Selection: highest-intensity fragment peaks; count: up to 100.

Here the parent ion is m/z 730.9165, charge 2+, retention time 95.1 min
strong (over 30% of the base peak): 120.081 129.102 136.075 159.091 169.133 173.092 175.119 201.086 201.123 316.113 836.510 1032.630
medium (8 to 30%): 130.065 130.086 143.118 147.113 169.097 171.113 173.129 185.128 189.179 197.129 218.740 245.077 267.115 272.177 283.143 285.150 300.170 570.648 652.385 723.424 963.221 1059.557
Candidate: AEDIPVLANHLLR
Assignment confidence: very high
Lower-ranked matches: none
Modifications: none | Calculated mass: 1459.8147 Da | Order taken from the database: A1-E2, P5-V6, N9-L12
Explained peaks: 175.119 [y1]; 652.385 [y5]; 723.424 [y6]; 836.510 [y7]; 1032.630 [y9]; 201.086 [b2]; 316.113 [b3]; 173.092 [a2]; 169.133 [internal PV-CO]; 185.128 [internal LA]; 197.129 [internal PV]; 245.077 [internal ED]

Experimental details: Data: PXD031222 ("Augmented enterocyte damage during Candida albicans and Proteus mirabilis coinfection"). Organisms in this study: Candida albicans and Proteus mirabilis HI4320. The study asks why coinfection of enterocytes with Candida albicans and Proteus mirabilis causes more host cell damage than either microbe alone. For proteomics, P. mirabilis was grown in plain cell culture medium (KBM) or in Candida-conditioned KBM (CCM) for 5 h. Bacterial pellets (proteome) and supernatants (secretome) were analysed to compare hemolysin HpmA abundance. Sample conditions: strain: HI4320; medium: KBM cell culture medium; treatment: none (unconditioned medium); time: 5 h. The peptides come from proteins digested with trypsin. Acquired on Q Exactive HF.